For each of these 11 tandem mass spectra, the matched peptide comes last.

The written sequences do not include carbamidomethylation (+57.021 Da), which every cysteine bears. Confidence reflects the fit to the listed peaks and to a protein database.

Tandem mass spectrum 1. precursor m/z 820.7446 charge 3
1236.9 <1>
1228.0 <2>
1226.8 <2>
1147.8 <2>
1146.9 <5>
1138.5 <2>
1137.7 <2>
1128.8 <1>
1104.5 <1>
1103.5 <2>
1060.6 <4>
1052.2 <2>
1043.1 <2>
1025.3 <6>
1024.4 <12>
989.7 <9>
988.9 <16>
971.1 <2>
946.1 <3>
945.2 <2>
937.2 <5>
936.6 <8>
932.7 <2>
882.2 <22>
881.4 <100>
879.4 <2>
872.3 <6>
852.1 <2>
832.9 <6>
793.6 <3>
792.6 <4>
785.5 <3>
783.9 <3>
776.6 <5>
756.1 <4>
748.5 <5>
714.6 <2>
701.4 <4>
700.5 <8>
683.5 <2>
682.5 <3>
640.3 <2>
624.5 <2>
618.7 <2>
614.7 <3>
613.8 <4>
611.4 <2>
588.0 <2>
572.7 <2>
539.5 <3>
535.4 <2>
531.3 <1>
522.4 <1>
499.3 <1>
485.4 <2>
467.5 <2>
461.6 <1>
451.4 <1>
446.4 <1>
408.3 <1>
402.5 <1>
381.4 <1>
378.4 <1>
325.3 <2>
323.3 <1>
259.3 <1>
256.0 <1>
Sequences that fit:
  APSSAASQPPAPGDTGSLQSQPPRR [probable, 90%]
Explained intensity: 46%
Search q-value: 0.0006
Fragment annotation: 485.4 b6; 613.8 y11++; 748.5 y14++; 783.9 y15++; 881.4 y17++; 945.2 y18++; 988.9 y19++; 1024.4 y20++; 1146.9 y23++

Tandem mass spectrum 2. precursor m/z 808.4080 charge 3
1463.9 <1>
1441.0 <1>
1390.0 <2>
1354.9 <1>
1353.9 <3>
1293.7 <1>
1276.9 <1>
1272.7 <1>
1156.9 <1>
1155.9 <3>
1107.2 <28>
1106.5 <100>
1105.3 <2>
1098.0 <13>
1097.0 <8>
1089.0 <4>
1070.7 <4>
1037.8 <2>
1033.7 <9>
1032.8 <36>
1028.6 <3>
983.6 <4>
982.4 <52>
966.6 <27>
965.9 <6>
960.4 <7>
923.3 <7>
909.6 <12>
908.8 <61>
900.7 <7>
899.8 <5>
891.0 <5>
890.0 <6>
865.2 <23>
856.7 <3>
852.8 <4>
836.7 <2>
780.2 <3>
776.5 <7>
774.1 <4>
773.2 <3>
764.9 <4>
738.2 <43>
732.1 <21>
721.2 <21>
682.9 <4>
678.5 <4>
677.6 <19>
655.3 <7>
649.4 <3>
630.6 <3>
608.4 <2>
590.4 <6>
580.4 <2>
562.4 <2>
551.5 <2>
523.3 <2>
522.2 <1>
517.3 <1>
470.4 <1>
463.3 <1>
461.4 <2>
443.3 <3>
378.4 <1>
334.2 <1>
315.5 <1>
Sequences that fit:
  IVFTFSCQSPENHFVIEIQK [confident, 99%]
Explained intensity: 64%
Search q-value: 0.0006
Fragment annotation: 443.3 b4-H2O; 461.4 b4; 590.4 b5-H2O; 608.4 b5; 630.6 y5; 655.3 y16+++; 677.6 y11++; 721.2 y12++; 732.1 y18-H2O+++ or y18-NH3+++; 865.2 y14++; 908.8 y15++; 966.6 b8-NH3; 982.4 y16++; 1032.8 y17++; 1070.7 b9; 1097.0 y18-H2O++; 1106.5 y18++; 1155.9 y19++; 1353.9 y11; 1354.9 y11 M+1

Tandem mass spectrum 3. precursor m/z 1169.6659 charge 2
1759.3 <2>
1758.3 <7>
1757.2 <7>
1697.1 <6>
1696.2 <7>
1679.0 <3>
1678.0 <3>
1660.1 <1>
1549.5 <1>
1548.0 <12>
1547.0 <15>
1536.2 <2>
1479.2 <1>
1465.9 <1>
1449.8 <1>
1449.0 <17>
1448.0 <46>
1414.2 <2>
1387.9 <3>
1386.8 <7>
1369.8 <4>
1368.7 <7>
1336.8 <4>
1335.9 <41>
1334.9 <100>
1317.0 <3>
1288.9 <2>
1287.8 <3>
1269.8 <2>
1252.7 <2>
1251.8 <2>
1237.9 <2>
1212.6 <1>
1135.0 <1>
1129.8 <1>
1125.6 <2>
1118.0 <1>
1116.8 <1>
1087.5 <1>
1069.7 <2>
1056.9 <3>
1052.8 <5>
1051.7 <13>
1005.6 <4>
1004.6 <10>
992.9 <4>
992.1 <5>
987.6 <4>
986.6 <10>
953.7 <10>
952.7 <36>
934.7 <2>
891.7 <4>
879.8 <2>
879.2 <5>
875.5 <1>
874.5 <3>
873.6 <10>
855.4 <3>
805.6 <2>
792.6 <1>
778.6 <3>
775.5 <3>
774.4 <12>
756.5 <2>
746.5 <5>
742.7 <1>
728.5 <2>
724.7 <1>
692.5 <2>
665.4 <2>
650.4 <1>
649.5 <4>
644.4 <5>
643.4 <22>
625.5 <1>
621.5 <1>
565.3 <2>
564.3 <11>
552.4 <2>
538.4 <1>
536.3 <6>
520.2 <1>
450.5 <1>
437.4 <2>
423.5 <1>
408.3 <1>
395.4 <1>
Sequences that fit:
  EPEPEPIVLPSVVPLVPAGTVAK [confident, 99%]
Explained intensity: 81%
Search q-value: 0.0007
Fragment annotation: 564.3 b5-H2O; 643.4 y7; 644.4 y7 M+1; 774.4 b7-H2O; 775.5 b7-H2O M+1; 873.6 b8-H2O; 879.2 y18++; 952.7 y10; 953.7 y10 M+1; 986.6 b9-H2O; 992.1 y20++; 1004.6 b9; 1005.6 b9 M+1; 1051.7 y11; 1052.8 y11 M+1; 1056.9 y21++; 1269.8 b12-H2O; 1287.8 b12; 1288.9 b12 M+1; 1317.0 y14-H2O; 1334.9 y14; 1335.9 y14 M+1; 1368.7 b13-H2O; 1386.8 b13; 1387.9 b13 M+1; 1448.0 y15; 1449.0 y15 M+1; 1547.0 y16; 1548.0 y16 M+1; 1678.0 b16-H2O; 1679.0 b16-H2O M+1; 1696.2 b16; 1697.1 b16 M+1; 1757.2 y18; 1758.3 y18 M+1

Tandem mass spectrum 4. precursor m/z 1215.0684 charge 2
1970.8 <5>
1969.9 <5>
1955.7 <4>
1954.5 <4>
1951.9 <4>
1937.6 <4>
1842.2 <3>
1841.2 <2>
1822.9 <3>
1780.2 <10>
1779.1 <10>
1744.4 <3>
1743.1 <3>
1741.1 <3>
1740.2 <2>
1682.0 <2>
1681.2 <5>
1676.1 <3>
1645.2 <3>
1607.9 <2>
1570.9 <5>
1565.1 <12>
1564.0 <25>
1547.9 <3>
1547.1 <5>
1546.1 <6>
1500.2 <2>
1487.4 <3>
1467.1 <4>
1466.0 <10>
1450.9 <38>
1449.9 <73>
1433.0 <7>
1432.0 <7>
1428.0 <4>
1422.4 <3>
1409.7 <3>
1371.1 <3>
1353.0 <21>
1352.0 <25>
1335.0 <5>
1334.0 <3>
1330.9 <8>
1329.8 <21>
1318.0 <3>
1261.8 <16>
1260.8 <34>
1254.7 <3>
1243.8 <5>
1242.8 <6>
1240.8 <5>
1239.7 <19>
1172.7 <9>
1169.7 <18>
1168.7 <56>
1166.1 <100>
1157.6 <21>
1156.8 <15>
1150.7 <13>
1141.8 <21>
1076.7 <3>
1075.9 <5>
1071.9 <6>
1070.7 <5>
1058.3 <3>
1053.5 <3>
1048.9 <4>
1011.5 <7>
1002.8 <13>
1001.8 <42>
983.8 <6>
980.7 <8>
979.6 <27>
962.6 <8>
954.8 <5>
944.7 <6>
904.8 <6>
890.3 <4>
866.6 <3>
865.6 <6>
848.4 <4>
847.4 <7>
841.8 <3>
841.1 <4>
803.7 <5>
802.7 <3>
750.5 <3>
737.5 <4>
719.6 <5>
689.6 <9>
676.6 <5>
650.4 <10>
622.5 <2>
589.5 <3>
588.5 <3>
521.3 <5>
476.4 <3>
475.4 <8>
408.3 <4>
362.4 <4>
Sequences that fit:
  EARATCPPPTSESRSIEPCQR [probable, 90%]
Explained intensity: 29%
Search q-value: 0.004
Fragment annotation: 689.6 y5 or b6; 802.7 y6; 865.6 b8-H2O; 962.6 b9-H2O; 1001.8 y17++; 1141.8 y20-H2O++; 1150.7 b11-H2O or y20++; 1168.7 b11; 1169.7 b11 M+1; 1449.9 y12; 1450.9 y12 M+1

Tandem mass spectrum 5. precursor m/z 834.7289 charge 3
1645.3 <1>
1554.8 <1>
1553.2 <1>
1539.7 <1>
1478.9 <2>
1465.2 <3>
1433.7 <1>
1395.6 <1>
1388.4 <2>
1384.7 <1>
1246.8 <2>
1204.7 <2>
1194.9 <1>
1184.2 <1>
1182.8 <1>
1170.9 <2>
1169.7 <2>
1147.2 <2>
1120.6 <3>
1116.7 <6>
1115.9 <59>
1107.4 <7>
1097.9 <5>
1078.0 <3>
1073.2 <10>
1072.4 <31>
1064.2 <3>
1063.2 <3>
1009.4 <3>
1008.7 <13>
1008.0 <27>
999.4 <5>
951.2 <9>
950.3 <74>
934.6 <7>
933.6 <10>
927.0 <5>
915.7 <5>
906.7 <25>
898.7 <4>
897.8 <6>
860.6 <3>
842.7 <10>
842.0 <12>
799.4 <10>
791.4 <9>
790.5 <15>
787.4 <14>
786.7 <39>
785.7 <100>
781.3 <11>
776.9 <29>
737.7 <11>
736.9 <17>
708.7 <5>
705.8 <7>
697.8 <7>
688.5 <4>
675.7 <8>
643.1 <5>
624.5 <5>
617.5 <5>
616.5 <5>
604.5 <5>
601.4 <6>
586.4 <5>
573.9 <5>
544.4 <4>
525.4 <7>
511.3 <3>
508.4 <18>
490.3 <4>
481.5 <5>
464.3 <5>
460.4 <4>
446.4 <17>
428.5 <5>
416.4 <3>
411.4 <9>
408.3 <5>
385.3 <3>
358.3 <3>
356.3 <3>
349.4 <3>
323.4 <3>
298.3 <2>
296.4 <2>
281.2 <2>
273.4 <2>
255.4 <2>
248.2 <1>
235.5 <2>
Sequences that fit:
  GSKSEDSELPPQTASEAPSEGSRR [probable, 90%]
Explained intensity: 42%
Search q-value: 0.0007
Fragment annotation: 573.9 y11++; 624.5 y12++; 688.5 y13++; 736.9 y14++; 785.7 y15++; 842.0 y16++; 906.7 y17++ or b18++; 933.6 b9; 934.6 b9 M+1; 950.3 y18++ or b19++; 1072.4 y20++; 1115.9 y21++

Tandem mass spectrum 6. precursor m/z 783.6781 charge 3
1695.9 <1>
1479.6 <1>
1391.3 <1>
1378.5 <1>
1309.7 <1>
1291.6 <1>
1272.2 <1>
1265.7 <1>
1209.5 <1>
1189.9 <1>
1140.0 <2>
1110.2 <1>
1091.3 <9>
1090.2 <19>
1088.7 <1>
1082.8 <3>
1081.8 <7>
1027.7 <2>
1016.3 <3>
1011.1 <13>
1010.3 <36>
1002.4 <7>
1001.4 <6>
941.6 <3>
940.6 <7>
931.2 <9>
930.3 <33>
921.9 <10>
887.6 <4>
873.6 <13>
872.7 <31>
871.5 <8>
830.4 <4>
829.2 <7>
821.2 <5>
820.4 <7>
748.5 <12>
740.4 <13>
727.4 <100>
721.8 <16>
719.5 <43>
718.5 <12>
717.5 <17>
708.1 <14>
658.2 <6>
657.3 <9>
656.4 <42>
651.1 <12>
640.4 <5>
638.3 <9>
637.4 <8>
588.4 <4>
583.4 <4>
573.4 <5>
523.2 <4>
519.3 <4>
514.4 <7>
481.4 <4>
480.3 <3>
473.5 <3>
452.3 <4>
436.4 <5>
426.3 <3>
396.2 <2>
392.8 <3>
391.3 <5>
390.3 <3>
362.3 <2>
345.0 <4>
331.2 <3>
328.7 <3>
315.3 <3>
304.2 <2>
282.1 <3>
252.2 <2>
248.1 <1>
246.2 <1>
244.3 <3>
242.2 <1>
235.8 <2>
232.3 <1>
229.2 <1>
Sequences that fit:
  GICCDSQNNGSEGVSKPPSEAR [confident, 99%]
Explained intensity: 51%
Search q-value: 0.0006
Fragment annotation: 328.7 y6++; 331.2 b3; 392.8 y7++; 436.4 y8++; 514.4 y10++; 638.3 y6-H2O; 651.1 y13++; 656.4 y6; 657.3 y6 M+1; 708.1 y14++; 727.4 y20+++; 829.2 y16++; 871.5 y8; 872.7 y17++; 930.3 y18++; 1010.3 y19++; 1027.7 y10; 1090.2 y20++

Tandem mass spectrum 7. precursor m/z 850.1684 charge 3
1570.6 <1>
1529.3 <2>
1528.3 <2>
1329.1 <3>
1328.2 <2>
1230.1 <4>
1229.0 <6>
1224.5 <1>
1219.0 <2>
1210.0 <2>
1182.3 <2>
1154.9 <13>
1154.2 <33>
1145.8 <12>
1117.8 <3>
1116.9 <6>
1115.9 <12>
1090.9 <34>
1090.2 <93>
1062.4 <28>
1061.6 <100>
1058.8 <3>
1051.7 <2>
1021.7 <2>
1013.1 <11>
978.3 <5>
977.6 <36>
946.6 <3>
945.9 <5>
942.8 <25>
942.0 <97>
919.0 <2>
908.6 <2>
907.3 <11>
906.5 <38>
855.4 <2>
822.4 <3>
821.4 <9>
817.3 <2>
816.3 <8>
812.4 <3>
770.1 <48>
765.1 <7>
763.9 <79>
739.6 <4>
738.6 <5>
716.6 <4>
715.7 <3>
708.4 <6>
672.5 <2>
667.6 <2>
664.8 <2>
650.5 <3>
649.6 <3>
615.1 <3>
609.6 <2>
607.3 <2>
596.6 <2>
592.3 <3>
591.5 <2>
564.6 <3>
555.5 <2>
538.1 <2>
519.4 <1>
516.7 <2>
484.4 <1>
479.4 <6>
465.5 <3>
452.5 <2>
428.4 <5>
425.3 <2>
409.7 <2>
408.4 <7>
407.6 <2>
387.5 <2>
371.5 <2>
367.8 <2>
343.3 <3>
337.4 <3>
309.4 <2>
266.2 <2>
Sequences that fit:
  LEQGPAAAIGLSLVIGIVMAEVLRK [confident, 98%]
Explained intensity: 41%
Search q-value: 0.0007
Fragment annotation: 343.3 a3; 428.4 b4; 615.1 y11++; 649.6 b7-H2O; 650.5 b7-NH3; 667.6 b7; 715.7 y6; 738.6 b8; 821.4 y15++; 906.5 y17++; 942.0 y18++; 945.9 y8; 977.6 y19++; 1013.1 y20++; 1058.8 y9; 1061.6 y21++; 1115.9 y10; 1116.9 y10 M+1; 1229.0 y11; 1230.1 y11 M+1

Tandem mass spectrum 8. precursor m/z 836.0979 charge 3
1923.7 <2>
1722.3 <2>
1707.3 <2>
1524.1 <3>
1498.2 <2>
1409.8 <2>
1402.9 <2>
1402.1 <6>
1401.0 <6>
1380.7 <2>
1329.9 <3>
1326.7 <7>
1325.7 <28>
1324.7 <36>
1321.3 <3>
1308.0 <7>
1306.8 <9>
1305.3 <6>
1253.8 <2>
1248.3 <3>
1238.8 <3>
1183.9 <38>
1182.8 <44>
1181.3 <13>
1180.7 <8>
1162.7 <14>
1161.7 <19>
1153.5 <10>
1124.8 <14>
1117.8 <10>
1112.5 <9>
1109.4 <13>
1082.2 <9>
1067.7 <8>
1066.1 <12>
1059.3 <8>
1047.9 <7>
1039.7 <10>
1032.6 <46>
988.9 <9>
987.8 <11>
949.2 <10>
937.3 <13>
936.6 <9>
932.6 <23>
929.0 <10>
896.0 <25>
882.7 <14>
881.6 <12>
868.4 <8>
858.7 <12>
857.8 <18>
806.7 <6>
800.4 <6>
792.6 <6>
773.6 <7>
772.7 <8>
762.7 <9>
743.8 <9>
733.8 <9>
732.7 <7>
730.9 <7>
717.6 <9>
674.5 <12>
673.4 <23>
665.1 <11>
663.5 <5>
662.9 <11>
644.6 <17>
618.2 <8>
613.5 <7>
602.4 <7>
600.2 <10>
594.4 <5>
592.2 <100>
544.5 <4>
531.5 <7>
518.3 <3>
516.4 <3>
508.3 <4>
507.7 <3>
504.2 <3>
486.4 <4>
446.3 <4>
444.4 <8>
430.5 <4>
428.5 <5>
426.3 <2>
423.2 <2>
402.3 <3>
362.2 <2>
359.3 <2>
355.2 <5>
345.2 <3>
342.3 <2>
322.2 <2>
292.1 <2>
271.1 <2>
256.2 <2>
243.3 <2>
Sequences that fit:
  DSAAVCLSEDLYPDINVITGILK [probable, 90%]
Explained intensity: 46%
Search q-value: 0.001
Fragment annotation: 256.2 b3-H2O; 345.2 b4; 426.3 b5-H2O; 430.5 y4; 444.4 b5; 531.5 y5; 592.2 y11++; 644.6 y6; 662.9 b12++; 673.4 y12++; 743.8 y7; 857.8 y8; 858.7 y8 M+1; 882.7 b16++; 896.0 y16++; 1067.7 b20++ or y10-H2O; 1161.7 b11; 1162.7 b11 M+1; 1180.7 b22++; 1182.8 y11; 1183.9 y11 M+1; 1324.7 b12; 1325.7 b12 M+1

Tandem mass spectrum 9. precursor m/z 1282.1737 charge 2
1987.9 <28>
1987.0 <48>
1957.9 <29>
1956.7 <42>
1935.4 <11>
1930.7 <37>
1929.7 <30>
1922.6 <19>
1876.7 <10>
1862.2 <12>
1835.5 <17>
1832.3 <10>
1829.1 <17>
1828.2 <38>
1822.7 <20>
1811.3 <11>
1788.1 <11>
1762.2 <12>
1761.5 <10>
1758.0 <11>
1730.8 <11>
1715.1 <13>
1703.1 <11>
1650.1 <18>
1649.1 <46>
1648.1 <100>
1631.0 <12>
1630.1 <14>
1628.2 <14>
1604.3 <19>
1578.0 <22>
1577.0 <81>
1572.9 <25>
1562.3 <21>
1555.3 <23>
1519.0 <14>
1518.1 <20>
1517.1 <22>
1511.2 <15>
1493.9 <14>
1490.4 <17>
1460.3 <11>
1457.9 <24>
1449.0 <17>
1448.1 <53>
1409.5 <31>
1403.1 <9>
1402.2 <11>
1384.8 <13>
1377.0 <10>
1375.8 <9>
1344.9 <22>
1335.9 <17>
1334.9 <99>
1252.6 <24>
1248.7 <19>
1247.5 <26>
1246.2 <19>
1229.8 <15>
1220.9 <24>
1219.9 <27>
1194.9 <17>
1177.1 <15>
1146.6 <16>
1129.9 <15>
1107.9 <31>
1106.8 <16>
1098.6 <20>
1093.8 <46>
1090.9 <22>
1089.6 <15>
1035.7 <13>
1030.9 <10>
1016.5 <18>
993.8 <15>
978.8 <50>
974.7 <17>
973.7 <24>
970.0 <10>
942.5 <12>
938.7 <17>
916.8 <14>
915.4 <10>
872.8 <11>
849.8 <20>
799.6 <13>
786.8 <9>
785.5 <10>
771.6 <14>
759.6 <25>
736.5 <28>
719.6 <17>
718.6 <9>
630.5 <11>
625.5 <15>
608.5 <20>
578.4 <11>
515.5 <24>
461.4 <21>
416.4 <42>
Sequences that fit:
  MFVVTGPALAEIDLQELQGYLQK [confident, 99%]
Explained intensity: 42%
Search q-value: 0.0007
Fragment annotation: 578.4 b5; 608.5 y5; 718.6 y6-H2O; 719.6 y6-NH3; 736.5 y6; 785.5 b8-H2O; 849.8 y7; 916.8 b9; 978.8 y8; 993.8 y18++; 1093.8 y20++; 1106.8 y9; 1219.9 y10; 1220.9 y10 M+1; 1229.8 b12; 1334.9 y11; 1335.9 y11 M+1; 1344.9 b13; 1448.1 y12; 1449.0 y12 M+1; 1457.9 b14; 1577.0 y13; 1578.0 y13 M+1; 1630.1 y14-H2O; 1631.0 y14-H2O M+1; 1648.1 y14; 1649.1 y14 M+1; 1715.1 b16; 1828.2 b17; 1829.1 b17 M+1; 1832.3 y16

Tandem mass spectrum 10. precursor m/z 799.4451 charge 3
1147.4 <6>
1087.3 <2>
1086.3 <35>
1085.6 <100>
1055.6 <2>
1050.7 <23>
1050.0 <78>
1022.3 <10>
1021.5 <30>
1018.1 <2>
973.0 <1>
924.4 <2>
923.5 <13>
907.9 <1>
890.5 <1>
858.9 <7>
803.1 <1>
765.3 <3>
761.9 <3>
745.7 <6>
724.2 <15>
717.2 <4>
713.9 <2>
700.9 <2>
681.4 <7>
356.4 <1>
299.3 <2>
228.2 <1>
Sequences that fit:
  NLAGPVEIIGNIM(+15.99)EISNLLNKK [probable, 90%]
Explained intensity: 81%
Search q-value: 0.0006
Fragment annotation: 228.2 b2; 299.3 b3; 681.4 b7; 717.2 y12++; 724.2 y20+++; 745.7 y13++; 761.9 y21+++; 858.9 y15++; 923.5 y16++; 1021.5 y18++; 1050.0 y19++; 1050.7 a11; 1085.6 y20++

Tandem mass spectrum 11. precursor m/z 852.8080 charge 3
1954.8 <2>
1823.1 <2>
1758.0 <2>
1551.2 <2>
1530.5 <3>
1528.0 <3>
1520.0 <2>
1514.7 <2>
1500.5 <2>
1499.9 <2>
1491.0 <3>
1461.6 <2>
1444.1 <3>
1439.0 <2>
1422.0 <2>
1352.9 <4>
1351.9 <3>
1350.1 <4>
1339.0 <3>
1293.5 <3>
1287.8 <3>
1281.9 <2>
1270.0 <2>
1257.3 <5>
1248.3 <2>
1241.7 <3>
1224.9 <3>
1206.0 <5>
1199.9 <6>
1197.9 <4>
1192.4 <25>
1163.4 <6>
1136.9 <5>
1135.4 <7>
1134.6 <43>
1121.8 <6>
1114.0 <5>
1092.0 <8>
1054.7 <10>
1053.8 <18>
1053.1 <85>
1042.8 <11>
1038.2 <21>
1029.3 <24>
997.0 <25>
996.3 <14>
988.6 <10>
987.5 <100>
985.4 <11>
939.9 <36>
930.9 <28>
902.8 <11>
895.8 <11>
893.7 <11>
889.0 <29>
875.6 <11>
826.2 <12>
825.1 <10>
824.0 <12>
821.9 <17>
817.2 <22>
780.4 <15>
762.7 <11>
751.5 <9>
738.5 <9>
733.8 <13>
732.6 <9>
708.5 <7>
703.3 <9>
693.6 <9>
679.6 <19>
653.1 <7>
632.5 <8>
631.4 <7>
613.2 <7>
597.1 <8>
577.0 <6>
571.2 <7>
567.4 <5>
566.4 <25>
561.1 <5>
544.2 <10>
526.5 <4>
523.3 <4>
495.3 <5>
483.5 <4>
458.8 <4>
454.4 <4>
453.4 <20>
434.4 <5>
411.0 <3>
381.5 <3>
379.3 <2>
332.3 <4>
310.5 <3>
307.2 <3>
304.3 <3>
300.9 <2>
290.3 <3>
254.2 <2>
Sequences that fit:
  LLAGQPLPAEM(+15.99)TLAQLLTLLYDR [confident, 99%]
Explained intensity: 36%
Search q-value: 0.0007
Fragment annotation: 290.3 y2; 453.4 y3; 454.4 y3 M+1; 483.5 b5; 566.4 y4; 567.4 y4 M+1; 679.6 y5; 693.6 b7; 780.4 y6; 889.0 b17++; 893.7 y7; 930.9 b18-H2O++; 939.9 b18++; 987.5 b19-H2O++; 996.3 b19++; 1134.6 y9; 1351.9 b13

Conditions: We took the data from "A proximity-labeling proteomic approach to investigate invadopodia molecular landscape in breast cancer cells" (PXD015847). Source organism: Homo sapiens. BioID proximity biotinylation was used to map the in-cell neighbours of the invadopodia protein Tks5 in MDA-MB-231 breast cancer cells seeded on gelatin. Biotinylated proteins captured from cells expressing full-length Tks5-BirA*, PX-domain-deleted Tks5-BirA* (short form, not localized to invadopodia) or BirA* alone were compared by label-free quantification, with biological duplicates each injected three times. Digestion protease: trypsin. Source instrument: LTQ Orbitrap Velos. Fragment m/z values are accurate only to about 0.5.